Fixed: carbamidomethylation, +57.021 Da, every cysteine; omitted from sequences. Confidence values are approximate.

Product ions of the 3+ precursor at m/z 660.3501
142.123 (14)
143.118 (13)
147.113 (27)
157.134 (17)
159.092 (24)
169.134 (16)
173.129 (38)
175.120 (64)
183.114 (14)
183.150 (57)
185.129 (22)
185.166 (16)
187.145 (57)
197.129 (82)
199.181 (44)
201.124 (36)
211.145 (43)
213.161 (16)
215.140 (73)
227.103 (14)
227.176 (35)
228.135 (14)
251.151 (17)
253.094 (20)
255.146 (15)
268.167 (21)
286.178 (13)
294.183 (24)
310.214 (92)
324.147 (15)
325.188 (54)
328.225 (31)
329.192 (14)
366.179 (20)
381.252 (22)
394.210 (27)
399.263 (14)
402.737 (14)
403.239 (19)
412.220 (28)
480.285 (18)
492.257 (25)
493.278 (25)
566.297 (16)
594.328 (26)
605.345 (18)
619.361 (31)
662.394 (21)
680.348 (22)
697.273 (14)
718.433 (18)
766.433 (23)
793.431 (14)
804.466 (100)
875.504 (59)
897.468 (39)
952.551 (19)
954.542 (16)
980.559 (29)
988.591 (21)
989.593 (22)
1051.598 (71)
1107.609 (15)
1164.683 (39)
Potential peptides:
  DHLLSISLSGYINYLDR (prob. 90%)
Mods: none | Theoretical neutral mass: 1978.0160 Da | Precursor mass error: +6.3 ppm | Share of listed intensity explained: 8% | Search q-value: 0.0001
Assigned peaks:
| m/z | ion |
|---|---|
| 175.120 | y(1)+ |
| 680.348 | y(5)+ |
| 793.431 | y(6)+ |
| 253.094 | b(2)+ |
| 366.179 | b(3)+ |
| 566.297 | b(5)+ |

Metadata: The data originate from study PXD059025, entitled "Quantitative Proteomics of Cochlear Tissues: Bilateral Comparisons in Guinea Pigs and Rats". The study's record names Rattus norvegicus and Cavia porcellus. The sample: run type: fraction series; material: cochlea (whole tissue); health: healthy; extract: SDS-PAGE in-gel trypsin digest; fraction: gel slice 4. Digest: trypsin. Acquisition details: instrument Q Exactive, fragmentation HCD.